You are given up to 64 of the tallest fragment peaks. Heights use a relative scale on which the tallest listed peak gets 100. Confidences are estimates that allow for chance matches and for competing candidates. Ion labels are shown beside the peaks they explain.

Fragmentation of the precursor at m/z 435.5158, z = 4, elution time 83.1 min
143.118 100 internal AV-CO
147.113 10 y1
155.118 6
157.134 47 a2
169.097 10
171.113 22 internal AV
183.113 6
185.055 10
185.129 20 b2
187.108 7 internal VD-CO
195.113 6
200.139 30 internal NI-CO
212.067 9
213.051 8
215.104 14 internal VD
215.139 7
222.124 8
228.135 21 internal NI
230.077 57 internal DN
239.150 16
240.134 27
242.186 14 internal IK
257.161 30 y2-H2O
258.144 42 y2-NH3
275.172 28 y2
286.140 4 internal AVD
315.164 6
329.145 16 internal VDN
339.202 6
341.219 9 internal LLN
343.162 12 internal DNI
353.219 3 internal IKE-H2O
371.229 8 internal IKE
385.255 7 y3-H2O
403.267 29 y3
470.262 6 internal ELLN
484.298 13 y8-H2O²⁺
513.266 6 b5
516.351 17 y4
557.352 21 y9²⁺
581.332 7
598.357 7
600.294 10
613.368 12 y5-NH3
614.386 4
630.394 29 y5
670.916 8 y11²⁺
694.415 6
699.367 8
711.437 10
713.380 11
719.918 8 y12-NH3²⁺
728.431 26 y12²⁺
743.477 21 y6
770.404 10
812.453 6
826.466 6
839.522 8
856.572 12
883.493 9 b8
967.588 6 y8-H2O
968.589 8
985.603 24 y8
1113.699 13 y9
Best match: LAVDNIKELLNIKQK
Posterior probability: 99%
Chemical formula: C78H139N21O23
Error: -0.7 ppm
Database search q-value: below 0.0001
Species: Equus caballus
Measured neutral mass: 1738.034 Da
Order not fixed by the main ion series: L1-A2

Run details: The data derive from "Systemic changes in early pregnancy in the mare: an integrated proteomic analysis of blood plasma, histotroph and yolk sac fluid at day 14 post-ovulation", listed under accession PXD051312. The sample was prepared from Equus caballus. enzyme=trypsin. Fragmentation = HCD.